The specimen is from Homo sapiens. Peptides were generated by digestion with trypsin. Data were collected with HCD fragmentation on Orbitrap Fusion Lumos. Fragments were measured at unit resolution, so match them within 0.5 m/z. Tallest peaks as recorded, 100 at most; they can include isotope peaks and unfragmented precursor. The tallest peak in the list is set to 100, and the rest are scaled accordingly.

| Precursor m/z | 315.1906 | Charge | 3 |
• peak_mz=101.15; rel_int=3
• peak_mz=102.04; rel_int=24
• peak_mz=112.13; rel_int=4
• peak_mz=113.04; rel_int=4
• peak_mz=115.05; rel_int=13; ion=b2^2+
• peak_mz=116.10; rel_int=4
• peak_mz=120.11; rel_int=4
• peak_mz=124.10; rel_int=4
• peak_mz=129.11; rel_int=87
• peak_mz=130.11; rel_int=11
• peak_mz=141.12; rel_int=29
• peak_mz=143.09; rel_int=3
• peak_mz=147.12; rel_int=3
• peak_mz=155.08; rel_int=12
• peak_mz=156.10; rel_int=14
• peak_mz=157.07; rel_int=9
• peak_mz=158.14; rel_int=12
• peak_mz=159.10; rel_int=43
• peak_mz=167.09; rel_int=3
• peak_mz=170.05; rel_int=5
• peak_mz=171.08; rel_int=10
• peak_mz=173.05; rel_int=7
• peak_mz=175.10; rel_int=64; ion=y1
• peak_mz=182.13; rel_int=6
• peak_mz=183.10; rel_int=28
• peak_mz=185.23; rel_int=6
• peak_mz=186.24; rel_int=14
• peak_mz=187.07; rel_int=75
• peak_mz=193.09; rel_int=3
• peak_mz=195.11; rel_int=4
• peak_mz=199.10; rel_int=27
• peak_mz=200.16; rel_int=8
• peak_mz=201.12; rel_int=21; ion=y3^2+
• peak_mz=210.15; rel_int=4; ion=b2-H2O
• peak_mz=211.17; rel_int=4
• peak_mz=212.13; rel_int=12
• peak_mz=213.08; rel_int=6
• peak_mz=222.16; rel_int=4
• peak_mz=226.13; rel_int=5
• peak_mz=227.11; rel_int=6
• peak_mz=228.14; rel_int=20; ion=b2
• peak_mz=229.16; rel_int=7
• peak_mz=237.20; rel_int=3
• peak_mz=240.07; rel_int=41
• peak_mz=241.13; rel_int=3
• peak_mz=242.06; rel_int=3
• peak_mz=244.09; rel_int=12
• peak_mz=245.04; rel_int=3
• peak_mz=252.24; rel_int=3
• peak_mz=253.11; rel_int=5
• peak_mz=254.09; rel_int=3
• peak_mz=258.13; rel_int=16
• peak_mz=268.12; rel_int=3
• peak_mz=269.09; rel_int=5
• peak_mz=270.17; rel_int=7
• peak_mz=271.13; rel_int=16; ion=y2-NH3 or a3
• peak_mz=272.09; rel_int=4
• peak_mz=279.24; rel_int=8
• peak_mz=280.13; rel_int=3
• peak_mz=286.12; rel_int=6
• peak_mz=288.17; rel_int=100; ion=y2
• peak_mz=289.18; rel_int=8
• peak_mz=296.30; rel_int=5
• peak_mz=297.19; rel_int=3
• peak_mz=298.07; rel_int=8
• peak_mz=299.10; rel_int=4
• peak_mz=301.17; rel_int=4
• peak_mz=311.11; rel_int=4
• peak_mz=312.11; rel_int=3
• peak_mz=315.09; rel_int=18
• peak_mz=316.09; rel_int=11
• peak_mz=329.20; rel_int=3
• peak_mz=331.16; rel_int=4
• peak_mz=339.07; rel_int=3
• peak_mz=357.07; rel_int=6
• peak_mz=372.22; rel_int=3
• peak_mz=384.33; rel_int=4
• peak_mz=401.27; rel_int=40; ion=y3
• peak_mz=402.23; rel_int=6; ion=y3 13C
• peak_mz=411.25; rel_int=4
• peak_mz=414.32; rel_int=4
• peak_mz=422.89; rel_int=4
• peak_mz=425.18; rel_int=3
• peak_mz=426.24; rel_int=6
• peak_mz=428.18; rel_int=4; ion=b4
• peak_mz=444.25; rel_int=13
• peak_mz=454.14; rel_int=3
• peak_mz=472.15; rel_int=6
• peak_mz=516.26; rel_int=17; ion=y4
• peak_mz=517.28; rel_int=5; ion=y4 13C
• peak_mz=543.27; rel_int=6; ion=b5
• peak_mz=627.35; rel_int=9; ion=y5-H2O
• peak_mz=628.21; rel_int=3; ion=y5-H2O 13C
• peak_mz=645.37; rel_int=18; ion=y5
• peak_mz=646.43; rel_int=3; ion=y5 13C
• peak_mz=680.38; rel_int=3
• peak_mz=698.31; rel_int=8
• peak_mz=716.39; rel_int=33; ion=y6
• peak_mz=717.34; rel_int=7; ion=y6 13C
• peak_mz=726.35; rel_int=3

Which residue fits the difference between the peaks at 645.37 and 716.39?
gap=71.02; residue=alanine (A); residue mass=71.04

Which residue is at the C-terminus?
Arginine, R.

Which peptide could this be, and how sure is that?
VKAEDLLR
How sure: 99%
Next best: none

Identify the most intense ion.
Peak at m/z 288.17, assigned y2: the last 2 residues (LR), charge 1+.